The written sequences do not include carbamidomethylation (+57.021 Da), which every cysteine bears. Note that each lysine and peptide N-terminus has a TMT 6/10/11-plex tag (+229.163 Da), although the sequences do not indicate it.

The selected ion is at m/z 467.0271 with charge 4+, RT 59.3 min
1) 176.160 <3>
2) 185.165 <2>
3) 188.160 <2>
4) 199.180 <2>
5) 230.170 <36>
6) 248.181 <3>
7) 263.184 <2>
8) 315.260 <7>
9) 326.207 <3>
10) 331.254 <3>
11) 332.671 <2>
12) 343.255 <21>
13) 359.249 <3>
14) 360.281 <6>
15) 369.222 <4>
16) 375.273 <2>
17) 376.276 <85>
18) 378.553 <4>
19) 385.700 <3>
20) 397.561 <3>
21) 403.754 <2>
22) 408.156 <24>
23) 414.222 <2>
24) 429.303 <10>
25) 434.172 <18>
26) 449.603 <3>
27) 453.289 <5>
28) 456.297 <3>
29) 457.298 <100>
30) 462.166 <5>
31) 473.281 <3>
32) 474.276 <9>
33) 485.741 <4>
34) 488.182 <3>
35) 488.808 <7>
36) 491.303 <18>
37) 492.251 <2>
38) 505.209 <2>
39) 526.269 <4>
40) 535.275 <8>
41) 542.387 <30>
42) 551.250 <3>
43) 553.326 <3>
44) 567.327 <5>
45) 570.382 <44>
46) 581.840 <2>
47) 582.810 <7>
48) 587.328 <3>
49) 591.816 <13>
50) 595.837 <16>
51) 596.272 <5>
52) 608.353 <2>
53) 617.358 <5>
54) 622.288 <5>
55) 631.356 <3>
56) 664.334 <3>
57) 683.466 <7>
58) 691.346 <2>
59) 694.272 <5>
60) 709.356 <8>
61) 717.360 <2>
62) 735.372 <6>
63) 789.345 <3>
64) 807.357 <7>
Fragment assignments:
b2: 457.298
y1: 376.276
b3: 570.382
whole tag: 230.170
a3: 542.387
b1: 343.255
y2: 491.303
y9++: 591.816
a2: 429.303
y2-NH3: 474.276
y8++: 535.275
a1: 315.260
y9-H2O++: 582.810
b4: 683.466
y7++: 485.741
y8-H2O++: 526.269
y1-NH3: 359.249
Candidates:
- LNIIIVAEGAIDK, carrying a calcium ion in place of two protons (+37.947 Da) at an undetermined site (high)
Protein match: ATP-dependent 6-phosphofructokinase, muscle type (Pfkm, P47857)
Precursor neutral mass: 1864.079 Da

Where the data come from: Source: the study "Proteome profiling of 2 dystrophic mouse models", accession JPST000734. The sample was taken from Mus musculus. Experimental condition: strain: C57BL/6 background; material: tibialis anterior muscle; health: mixed: healthy and Duchenne muscular dystrophy models; multiplexed genotypes: wild type, mdx, mdx52 (3 mice each); fraction: IEF fraction 47. For digestion, trypsin was used. MS2 spectra: HCD, acquired on Q Exactive.